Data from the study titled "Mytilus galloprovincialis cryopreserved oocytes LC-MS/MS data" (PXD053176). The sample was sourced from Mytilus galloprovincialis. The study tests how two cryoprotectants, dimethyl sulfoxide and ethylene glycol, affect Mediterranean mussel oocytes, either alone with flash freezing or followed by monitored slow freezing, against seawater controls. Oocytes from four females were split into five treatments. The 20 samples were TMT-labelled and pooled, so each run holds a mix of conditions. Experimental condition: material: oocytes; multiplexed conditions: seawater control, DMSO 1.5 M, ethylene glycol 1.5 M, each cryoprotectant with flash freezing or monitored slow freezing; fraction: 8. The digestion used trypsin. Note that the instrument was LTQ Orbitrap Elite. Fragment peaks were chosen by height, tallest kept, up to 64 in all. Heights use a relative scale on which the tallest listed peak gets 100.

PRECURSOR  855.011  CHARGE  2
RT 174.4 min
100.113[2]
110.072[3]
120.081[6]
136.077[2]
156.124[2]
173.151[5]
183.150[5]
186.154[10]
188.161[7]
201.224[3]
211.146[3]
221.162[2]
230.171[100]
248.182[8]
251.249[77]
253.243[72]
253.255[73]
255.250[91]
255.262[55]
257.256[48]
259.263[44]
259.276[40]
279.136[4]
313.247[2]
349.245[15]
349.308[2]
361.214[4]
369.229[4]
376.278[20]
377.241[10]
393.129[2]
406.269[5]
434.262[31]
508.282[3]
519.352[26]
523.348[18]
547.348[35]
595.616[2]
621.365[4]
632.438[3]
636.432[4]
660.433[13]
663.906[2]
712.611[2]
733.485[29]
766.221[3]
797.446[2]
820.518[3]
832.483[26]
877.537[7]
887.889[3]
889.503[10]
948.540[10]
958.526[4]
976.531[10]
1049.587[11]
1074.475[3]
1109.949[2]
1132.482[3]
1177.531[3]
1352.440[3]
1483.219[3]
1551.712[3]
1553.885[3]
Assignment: [TMT6plex]-FGLLGDGSPLFK[TMT6plex]
Probability: 99%
Chemical formula: C76[13C]8H131N15[15N]2O20
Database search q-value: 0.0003
Measured neutral mass: 1708.007 Da
Residues whose order the peaks leave open: G5-D6
Peaks accounted for:
cleaved tag: 230.171
b3: 547.348
b2: 434.262
y4: 733.485
b6: 832.483
a3: 519.352
y1: 376.278
y2: 523.348
a1: 349.245
b4: 660.433
y8: 1049.587
b7: 889.503
b8: 976.531
b1: 377.241
a8: 948.540
y6: 877.537
imm F: 120.081
a2: 406.269
y3: 636.432
b8-H2O: 958.526
y5: 820.518
a4: 632.438